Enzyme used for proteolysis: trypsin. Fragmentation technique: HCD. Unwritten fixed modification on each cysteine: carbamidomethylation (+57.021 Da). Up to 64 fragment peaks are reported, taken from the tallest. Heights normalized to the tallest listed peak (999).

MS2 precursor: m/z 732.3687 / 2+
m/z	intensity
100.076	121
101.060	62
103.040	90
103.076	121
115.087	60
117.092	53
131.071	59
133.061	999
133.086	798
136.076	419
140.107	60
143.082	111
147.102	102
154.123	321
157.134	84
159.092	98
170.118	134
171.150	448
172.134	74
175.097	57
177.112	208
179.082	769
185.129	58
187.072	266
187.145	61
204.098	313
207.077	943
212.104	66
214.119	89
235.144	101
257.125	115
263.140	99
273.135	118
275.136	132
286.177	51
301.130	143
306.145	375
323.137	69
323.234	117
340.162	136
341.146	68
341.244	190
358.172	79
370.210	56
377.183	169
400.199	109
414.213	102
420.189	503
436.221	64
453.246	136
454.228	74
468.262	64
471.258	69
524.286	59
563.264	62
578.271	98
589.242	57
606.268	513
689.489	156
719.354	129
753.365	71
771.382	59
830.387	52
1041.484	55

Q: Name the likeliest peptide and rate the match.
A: (carb)-YVNWIQQTIAAN
Assignment confidence: 0.90
Other candidates: none found

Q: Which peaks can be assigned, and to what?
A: internal-AA-CO (115.087), y1 (133.061), immonium Y (136.076), internal-AA (143.082), internal-IA-CO (157.134), immonium W (159.092), a1 (179.082), internal-IA (185.129), y2-NH3 (187.072), y2 (204.098), b1 (207.077), internal-VN (214.119), y3-H2O (257.125), internal-NW-CO (273.135), y3 (275.136), internal-TIA (286.177), internal-NW (301.130), b2 (306.145), internal-QQT-H2O (340.162), internal-QQT (358.172), y4-H2O (370.210), internal-VNW (400.199), internal-NWI (414.213), b3 (420.189), y5-H2O (471.258), a4 (578.271), b4-NH3 (589.242), b4 (606.268), b5 (719.354), b6-NH3 (830.387)

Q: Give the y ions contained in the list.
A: y1, y2 and y3.

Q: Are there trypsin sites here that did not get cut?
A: There are none.